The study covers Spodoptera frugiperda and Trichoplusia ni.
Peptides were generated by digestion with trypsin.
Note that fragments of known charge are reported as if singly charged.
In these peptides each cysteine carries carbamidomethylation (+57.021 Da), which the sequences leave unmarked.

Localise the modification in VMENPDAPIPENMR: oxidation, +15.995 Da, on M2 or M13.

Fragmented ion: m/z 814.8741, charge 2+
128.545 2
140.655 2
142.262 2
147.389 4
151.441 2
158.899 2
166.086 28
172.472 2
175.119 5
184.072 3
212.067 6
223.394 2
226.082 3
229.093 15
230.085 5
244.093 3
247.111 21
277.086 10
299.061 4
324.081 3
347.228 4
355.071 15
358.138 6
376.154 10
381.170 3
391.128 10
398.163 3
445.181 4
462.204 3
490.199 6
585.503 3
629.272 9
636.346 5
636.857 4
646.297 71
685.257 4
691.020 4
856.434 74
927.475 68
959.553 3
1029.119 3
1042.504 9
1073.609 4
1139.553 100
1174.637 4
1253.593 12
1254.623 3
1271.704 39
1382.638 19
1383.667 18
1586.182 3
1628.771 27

For y5 at 646.297, y7 at 856.434 and y10 at 1139.553, M2 gives a match and placement on M13 gives none. The modified site is M2, giving VM[Oxidation]ENPDAPIPENMR.

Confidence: almost certain, 99%
Matched peaks: y1 175.119, internal EN-H2O 226.082, internal EN 244.093, b2 247.111, internal M[Oxidation]E 277.086, b3 376.154, internal M[Oxidation]EN 391.128, a4 462.204, b4 490.199, y5-NH3 629.272, y5 646.297, y7 856.434, y8 927.475, y9 1042.504, y10 1139.553, y11 1253.593, y12 1382.638